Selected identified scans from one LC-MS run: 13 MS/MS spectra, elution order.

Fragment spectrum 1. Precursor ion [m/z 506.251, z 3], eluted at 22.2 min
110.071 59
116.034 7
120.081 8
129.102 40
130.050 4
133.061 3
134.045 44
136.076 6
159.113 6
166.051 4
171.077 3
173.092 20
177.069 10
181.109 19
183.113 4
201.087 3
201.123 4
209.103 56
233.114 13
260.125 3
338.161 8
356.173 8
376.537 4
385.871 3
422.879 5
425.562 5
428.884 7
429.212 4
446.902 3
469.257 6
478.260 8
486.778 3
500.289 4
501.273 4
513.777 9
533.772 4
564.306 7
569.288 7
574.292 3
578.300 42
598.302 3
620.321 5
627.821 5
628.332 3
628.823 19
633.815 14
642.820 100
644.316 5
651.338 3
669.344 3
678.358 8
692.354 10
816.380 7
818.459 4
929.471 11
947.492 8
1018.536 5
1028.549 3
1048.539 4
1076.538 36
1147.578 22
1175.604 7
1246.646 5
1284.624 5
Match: HAFIKRSDAEEVD
P(correct): 99%
Alternatives: none
Explained intensity: 58%; Backbone bonds with an ion: 8 of 12; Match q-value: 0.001; From protein: Dual specificity mitogen-activated protein kinase kinase 1 (MAP2K1, Q02750); Location: 358-370; Organism: Homo sapiens; Precursor neutral mass: 1515.731 Da
Peaks accounted for:
110.071  H immonium
116.034  y1-H2O
120.081  F immonium
134.045  y1
173.092  internal-AE-CO
181.109  a2
201.087  internal-AE
209.103  b2
233.114  y2
338.161  b3-H2O
356.173  b3
469.257  b4
478.260  b8(2+)
513.777  b9(2+)
578.300  b10(2+)
633.815  b11-H2O(2+)
642.820  b11(2+)
692.354  b12(2+)
1284.624  b11

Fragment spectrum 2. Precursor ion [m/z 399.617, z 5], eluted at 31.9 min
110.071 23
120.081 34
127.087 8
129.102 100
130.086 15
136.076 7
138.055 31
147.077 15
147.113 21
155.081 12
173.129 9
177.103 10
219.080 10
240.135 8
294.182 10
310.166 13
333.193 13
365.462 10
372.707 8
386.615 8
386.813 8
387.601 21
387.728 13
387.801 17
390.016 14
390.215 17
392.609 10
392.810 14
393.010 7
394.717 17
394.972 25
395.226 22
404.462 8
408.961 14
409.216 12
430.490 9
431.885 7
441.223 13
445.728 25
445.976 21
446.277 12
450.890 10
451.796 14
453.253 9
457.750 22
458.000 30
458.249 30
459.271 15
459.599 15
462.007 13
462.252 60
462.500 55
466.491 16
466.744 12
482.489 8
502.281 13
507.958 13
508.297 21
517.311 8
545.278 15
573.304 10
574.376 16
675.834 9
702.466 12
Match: MQKDSEKNMSIKKLWK
P(correct): 90%
Alternatives: none
Explained intensity: 19%; Backbone bonds with an ion: 7 of 15; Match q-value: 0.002; From protein: 26S proteasome regulatory subunit 8 (PSMC5, P62195); Location: 391-406; Organism: Homo sapiens; Precursor neutral mass: 1993.049 Da
Peaks accounted for:
129.102  y1-H2O
130.086  y1-NH3
147.113  y1
333.193  y2
446.277  y3
451.796  y7(2+)
517.311  y8(2+)
574.376  y4
702.466  y5

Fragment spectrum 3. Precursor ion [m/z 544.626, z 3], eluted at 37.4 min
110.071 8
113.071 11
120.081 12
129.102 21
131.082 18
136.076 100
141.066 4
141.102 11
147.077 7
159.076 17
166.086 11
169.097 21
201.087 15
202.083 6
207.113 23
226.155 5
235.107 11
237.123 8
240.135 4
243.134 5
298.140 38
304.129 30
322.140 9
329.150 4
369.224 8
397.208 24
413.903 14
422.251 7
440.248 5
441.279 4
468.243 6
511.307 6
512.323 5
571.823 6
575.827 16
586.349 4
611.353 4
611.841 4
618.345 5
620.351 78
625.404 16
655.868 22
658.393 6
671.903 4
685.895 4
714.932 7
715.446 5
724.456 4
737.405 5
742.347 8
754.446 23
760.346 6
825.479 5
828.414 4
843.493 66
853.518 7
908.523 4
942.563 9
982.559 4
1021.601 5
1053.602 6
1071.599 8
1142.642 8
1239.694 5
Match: GTYAPAEVPKSKALEA
P(correct): 99%
Alternatives: none
Explained intensity: 71%; Backbone bonds with an ion: 8 of 15; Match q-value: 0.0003; Precursor neutral mass: 1630.856 Da
Peaks accounted for:
131.082  a2
136.076  Y immonium
141.066  b2-H2O
141.102  internal-AP-CO
159.076  b2
169.097  internal-AP
201.087  y2-H2O
207.113  internal-YA-CO
226.155  internal-PK
235.107  internal-YA
240.135  internal-APA
243.134  internal-LE
298.140  internal-PAE
304.129  b3-H2O
322.140  b3
397.208  internal-PAEV
422.251  y8(2+)
441.279  internal-PKSK
512.323  internal-PKSKA
571.823  y11(2+)
611.841  y12-NH3(2+)
618.345  y6
620.351  y12(2+)
625.404  internal-PKSKAL
655.868  y13(2+)
737.405  y14(2+)
825.479  y8-H2O
843.493  y8
942.563  y9
1053.602  y10-H2O
1071.599  y10
1142.642  y11
1239.694  y12

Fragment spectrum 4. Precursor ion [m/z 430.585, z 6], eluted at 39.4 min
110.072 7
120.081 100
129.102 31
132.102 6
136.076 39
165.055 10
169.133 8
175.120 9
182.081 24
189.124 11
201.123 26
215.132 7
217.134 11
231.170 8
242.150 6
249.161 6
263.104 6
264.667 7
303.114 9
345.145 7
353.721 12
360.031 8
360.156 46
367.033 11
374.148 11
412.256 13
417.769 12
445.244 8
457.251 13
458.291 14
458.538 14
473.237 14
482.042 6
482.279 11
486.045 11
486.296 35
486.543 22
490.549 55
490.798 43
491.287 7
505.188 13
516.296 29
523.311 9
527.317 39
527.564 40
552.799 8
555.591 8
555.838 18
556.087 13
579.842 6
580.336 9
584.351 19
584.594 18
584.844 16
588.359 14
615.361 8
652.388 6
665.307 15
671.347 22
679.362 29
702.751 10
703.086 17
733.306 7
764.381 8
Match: PFDLFENRKKKNNIKLYVRR
P(correct): 90%
Alternatives: none
Explained intensity: 27%; Backbone bonds with an ion: 6 of 19; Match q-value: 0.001; From protein: Heat shock protein HSP 90-alpha (HSP90AA1, P07900); Location: 348-367; Organism: Homo sapiens; Precursor neutral mass: 2577.466 Da
Peaks accounted for:
120.081  F immonium
136.076  Y immonium
175.120  y1
217.134  a2
353.721  y5(2+)
360.156  b3
417.769  y6(2+)
445.244  a4
473.237  b4
579.842  y9-NH3(2+)
588.359  y9(2+)
702.751  y16(3+)
703.086  y16(3+)+i

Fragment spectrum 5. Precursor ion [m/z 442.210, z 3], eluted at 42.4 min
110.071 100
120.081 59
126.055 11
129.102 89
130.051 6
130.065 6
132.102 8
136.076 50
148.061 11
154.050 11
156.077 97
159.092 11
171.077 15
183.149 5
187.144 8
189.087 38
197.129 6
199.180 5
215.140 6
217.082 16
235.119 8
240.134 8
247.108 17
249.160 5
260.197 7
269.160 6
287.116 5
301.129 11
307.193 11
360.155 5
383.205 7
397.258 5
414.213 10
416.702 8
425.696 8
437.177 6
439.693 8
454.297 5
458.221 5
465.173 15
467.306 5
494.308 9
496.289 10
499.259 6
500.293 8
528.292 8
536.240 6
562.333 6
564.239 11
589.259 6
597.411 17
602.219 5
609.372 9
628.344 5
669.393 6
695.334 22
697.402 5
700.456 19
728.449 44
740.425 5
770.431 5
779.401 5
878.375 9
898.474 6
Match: SELYHPDDHVL
P(correct): 90%
Alternatives: none
Explained intensity: 29%; Backbone bonds with an ion: 4 of 10; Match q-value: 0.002; From protein: Translation initiation factor eIF2B subunit beta (EIF2B2, P49770); Location: 341-351; Organism: Homo sapiens; Precursor neutral mass: 1323.608 Da
Peaks accounted for:
110.071  H immonium
132.102  y1
136.076  Y immonium
189.087  a2
217.082  b2
414.213  internal-LYH
416.702  y7(2+)
465.173  internal-HPDD
564.239  internal-PDDHV
695.334  y6
Likely also present: RKNELEQKMLLNLH [z=4] - y1 156.077, y2 269.160, y3 383.205, y4 496.289, b4 528.292, y5 609.372, b7 898.474

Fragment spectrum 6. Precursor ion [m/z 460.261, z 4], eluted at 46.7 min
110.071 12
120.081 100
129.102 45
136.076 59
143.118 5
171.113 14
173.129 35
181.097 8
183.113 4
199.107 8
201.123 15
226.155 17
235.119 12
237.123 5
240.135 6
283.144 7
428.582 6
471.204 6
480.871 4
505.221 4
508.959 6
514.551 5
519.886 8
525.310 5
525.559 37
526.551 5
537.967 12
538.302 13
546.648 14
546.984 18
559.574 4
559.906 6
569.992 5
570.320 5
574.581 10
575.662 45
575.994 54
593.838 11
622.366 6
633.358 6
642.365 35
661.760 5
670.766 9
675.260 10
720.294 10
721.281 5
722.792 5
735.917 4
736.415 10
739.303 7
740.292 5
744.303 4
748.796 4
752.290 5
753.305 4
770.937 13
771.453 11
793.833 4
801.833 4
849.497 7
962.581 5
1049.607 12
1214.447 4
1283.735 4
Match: PTVASVPHSIINGYKRV
P(correct): 99%
Alternatives: none
Explained intensity: 26%; Backbone bonds with an ion: 9 of 16; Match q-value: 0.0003; Precursor neutral mass: 1837.015 Da
Peaks accounted for:
110.071  H immonium
136.076  Y immonium
171.113  a2
181.097  b2-H2O
199.107  b2
428.582  y11(3+)
525.310  y9(2+)
593.838  y10(2+)
622.366  y5
633.358  y11-H2O(2+)
642.365  y11(2+)
736.415  y6
770.937  y14(2+)
849.497  y7
962.581  y8
1049.607  y9
1283.735  y11

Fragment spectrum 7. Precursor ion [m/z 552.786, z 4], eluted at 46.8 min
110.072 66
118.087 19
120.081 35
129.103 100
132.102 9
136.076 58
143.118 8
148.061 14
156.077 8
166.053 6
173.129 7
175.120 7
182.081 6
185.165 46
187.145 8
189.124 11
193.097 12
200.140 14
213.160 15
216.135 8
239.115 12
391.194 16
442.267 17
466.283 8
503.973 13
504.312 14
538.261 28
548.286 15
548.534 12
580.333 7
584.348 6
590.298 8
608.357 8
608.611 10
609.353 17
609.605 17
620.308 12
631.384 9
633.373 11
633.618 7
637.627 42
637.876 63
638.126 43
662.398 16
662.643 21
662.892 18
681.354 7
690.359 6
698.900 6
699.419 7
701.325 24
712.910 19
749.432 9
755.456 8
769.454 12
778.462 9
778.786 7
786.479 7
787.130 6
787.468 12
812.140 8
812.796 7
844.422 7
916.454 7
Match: HTKLEGFHTQISKYFSER
P(correct): 90%
Alternatives: none
Explained intensity: 28%; Backbone bonds with an ion: 8 of 17; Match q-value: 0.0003; From protein: Proteasome activator complex subunit 1 (PSME1, Q06323); Location: 164-181; Organism: Homo sapiens; Precursor neutral mass: 2207.115 Da
Peaks accounted for:
110.072  H immonium
120.081  F immonium
136.076  Y immonium
175.120  y1
239.115  b2
391.194  y3
538.261  y4
548.286  precursor-H2O(4+)
548.534  precursor-NH3(4+)
590.298  b10(2+)
681.354  b12-H2O(2+)
690.359  b12(2+)
701.325  y5
916.454  y7

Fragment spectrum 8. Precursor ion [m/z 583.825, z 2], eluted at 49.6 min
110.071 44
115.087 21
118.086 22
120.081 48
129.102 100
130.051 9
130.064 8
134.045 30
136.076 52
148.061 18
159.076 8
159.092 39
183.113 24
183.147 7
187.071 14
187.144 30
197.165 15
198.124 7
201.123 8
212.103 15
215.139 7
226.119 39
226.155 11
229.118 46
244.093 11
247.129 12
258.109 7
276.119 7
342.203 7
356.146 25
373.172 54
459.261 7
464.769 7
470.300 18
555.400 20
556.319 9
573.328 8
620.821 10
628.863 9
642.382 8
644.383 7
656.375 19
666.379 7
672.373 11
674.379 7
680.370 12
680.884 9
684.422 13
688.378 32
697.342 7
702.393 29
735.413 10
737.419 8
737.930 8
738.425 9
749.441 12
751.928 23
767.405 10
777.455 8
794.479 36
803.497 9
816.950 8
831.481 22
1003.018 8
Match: KIDIIPNPQE
P(correct): 90%
Alternatives: none
Explained intensity: 16%; Backbone bonds with an ion: 4 of 9; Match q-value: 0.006; Precursor neutral mass: 1165.635 Da
Peaks accounted for:
130.051  y1-H2O
148.061  y1
258.109  y2-H2O
276.119  y2
356.146  y3-NH3
373.172  y3
470.300  b4
777.455  b7-NH3
794.479  b7

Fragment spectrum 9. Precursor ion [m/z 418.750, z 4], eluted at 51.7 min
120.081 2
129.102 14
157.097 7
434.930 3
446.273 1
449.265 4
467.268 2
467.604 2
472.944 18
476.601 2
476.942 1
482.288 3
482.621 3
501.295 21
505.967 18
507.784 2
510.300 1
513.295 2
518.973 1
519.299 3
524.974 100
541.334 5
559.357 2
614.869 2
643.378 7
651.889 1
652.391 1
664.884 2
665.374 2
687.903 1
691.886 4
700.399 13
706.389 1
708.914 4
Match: VGVNGFGRIGRLVTRA
P(correct): 90%
Alternatives: none
Explained intensity: 78%; Backbone bonds with an ion: 6 of 15; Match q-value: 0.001; From protein: Glyceraldehyde-3-phosphate dehydrogenase (GAPDH, P04406); Location: 6-21; Organism: Homo sapiens; Precursor neutral mass: 1670.971 Da
Peaks accounted for:
120.081  F immonium
129.102  a2
157.097  b2
434.930  y12(3+)
446.273  y4
472.944  y13(3+)
505.967  y14(3+)
524.974  y15(3+)
541.334  y10-NH3(2+)
559.357  y5
614.869  y11-NH3(2+)
643.378  y12-NH3(2+)
651.889  y12(2+)
652.391  y12(2+)+i
700.399  y13-NH3(2+)
708.914  y13(2+)

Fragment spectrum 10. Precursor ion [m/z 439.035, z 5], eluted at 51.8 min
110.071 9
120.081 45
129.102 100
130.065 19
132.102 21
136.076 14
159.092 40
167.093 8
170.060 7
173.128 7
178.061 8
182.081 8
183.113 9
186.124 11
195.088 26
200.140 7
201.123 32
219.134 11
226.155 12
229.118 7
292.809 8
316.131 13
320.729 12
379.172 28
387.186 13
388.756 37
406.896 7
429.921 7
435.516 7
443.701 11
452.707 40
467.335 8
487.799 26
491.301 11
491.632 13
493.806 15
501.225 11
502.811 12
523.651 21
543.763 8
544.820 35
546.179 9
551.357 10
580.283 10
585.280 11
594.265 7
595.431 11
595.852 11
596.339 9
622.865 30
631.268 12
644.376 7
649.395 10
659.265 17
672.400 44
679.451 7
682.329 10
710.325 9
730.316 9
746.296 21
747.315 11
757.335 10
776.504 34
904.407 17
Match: GHFGRDSFPWEVPKKLKY
P(correct): 99%
Alternatives: none
Explained intensity: 39%; Backbone bonds with an ion: 9 of 17; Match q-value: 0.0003; From protein: S-adenosylmethionine synthase isoform type-2 (MAT2A, P31153); Location: 378-395; Organism: Homo sapiens; Precursor neutral mass: 2190.139 Da
Peaks accounted for:
110.071  H immonium
120.081  F immonium
136.076  Y immonium
159.092  W immonium
167.093  a2
182.081  y1
195.088  b2
379.172  b7(2+)
388.756  y6(2+)
429.921  y10(3+)
443.701  b8-H2O(2+)
452.707  b8(2+)
467.335  internal-PKKL
493.806  y8-H2O(2+)
502.811  y8(2+)
551.357  y4
595.431  internal-PKKLK
595.852  y9(2+)
644.376  y10(2+)
679.451  y5
757.335  b7
776.504  y6
904.407  b8

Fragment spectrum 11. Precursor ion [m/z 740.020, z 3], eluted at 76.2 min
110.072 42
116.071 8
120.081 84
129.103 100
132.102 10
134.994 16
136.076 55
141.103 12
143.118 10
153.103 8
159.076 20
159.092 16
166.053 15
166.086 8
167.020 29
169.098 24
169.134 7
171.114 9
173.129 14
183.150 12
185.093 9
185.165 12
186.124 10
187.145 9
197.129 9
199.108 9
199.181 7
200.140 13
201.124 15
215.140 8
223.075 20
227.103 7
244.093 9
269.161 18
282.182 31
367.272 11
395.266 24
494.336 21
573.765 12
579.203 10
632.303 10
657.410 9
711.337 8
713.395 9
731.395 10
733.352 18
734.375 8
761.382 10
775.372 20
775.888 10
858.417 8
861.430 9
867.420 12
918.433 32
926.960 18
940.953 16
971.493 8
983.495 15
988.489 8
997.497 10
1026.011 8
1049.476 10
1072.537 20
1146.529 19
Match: PALIVYGDQDPMGQTSFEHL
P(correct): 99%
Alternatives: none
Explained intensity: 43%; Backbone bonds with an ion: 11 of 19; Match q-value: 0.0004; From protein: Putative protein-lysine deacylase ABHD14B (ABHD14B, Q96IU4); Location: 153-172; Organism: Homo sapiens; Precursor neutral mass: 2217.038 Da
Peaks accounted for:
110.072  H immonium
120.081  F immonium
132.102  y1
136.076  Y immonium
141.103  a2
169.098  b2
244.093  internal-DQ
269.161  y2
282.182  b3
367.272  a4
395.266  b4
494.336  b5
573.765  y10(2+)
632.303  y5
733.352  y6
918.433  y8
1049.476  y9
1072.537  b10
1146.529  y10

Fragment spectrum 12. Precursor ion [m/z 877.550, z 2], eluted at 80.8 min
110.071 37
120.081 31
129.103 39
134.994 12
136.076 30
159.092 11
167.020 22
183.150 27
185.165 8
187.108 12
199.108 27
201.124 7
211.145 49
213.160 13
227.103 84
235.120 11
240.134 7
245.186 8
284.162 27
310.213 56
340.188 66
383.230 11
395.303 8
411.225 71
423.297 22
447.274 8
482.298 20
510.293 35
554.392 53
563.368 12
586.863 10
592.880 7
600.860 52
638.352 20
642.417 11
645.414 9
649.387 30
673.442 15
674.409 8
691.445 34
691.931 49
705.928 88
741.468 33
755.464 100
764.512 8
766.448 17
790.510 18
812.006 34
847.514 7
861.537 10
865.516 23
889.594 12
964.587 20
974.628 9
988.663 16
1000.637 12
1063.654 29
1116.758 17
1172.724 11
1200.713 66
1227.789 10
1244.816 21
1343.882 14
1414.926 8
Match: PELAVQKVVVHPLVLL
P(correct): 99%
Alternatives: none
Explained intensity: 73%; Backbone bonds with an ion: 14 of 15; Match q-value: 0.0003; From protein: 26S proteasome non-ATPase regulatory subunit 7 (PSMD7, P51665); Location: 2-17; Organism: Homo sapiens; Precursor neutral mass: 1753.085 Da
Peaks accounted for:
110.071  H immonium
183.150  internal-PL-CO
185.165  internal-LV-CO
199.108  a2
211.145  internal-PL
213.160  internal-LV
227.103  b2
235.120  internal-HP
245.186  y2
310.213  internal-PLV
340.188  b3
383.230  a4
411.225  b4
423.297  internal-PLVL
447.274  internal-VHPL
482.298  a5
510.293  b5
554.392  y5
600.860  b11(2+)
638.352  b6
649.387  b12(2+)
705.928  b13(2+)
755.464  b14(2+)
764.512  y14(2+)
766.448  b7
812.006  b15(2+)
847.514  b8-H2O
865.516  b8
889.594  y8
964.587  b9
988.663  y9
1063.654  b10
1116.758  y10
1172.724  a11
1200.713  b11
1227.789  y11-NH3
1244.816  y11
1343.882  y12
1414.926  y13

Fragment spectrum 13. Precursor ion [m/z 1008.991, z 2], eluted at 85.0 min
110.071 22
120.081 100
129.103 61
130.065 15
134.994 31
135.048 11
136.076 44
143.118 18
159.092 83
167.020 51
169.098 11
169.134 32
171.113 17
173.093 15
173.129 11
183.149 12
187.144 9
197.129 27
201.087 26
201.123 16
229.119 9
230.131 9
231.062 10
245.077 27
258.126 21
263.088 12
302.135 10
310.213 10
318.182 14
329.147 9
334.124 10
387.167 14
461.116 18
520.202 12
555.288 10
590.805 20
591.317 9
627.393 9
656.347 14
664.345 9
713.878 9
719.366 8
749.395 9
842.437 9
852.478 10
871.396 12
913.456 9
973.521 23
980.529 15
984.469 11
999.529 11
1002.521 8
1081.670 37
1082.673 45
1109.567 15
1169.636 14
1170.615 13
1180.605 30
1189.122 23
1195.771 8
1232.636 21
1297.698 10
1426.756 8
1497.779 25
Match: GIFPVLCKDPVQEAWAED
P(correct): 98%
Alternatives: none
Explained intensity: 36%; Backbone bonds with an ion: 10 of 17; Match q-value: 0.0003; From protein: Pyruvate kinase PKM (PKM, P14618); Location: 468-485; Organism: Homo sapiens; Precursor neutral mass: 2015.967 Da
Peaks accounted for:
120.081  F immonium
143.118  a2
159.092  W immonium
171.113  b2
245.077  y2-H2O
263.088  y2
310.213  internal-PVL
318.182  b3
329.147  internal-QEA
334.124  y3
387.167  internal-EAW
520.202  y4
627.393  b6
656.347  internal-PVLCKD
713.878  b13(2+)
749.395  b14(2+)
842.437  b15(2+)
973.521  b9
1169.636  b11
1297.698  b12
1426.756  b13
1497.779  b14

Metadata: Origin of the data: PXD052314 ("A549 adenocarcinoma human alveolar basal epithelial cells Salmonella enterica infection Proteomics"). Species listed for the study: Escherichia coli and Homo sapiens. Sample conditions: strain: A549; material: cells. These peptides were analyzed without prior protease digestion. Instrument: Orbitrap Exploris 480; fragmentation: HCD.